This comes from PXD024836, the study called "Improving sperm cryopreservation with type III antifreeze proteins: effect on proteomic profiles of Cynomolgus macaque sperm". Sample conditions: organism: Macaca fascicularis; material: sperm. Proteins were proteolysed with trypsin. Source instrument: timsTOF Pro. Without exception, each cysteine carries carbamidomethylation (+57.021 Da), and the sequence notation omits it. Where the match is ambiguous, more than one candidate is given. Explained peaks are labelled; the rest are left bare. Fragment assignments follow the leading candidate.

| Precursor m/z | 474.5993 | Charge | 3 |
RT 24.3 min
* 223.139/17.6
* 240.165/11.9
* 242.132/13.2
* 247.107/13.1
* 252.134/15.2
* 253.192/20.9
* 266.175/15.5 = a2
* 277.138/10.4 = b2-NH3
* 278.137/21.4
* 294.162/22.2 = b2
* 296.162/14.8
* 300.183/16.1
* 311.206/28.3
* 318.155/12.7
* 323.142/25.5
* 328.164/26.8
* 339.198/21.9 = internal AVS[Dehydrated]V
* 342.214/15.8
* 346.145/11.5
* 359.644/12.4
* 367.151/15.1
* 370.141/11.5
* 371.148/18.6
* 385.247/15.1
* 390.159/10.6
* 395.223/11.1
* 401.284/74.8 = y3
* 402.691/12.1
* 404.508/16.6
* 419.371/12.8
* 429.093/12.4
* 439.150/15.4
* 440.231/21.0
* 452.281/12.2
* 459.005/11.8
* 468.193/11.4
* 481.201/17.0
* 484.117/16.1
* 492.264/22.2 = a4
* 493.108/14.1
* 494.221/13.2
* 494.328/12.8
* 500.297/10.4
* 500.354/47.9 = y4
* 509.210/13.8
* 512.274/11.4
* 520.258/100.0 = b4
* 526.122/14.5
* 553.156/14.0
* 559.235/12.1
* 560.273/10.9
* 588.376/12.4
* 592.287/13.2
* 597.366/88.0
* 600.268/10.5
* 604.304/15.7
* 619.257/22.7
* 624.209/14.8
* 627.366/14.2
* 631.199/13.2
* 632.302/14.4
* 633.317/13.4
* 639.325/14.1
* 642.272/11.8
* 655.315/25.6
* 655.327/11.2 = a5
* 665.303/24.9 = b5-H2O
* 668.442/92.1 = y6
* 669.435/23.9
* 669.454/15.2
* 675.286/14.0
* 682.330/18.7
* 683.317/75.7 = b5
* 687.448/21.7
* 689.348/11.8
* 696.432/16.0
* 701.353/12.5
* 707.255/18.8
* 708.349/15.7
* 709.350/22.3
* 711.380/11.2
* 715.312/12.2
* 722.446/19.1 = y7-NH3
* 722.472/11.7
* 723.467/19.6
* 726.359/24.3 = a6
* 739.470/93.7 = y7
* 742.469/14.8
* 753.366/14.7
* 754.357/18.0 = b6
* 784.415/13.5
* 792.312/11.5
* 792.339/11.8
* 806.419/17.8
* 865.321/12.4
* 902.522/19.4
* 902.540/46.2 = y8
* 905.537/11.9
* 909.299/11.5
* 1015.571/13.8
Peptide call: RHPEYAVS[Dehydrated]VLLR
Estimated confidence: 0.90
Molecular formula: C65H104N20O16
Precursor error: -12.5 ppm
Intensity explained: 35%
Backbone bonds with an ion: 6 of 11
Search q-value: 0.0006
Observed mass: 1420.776 Da
Order not fixed by the main ion series: R1-H2, P3-E4, V7-S8, L10-R12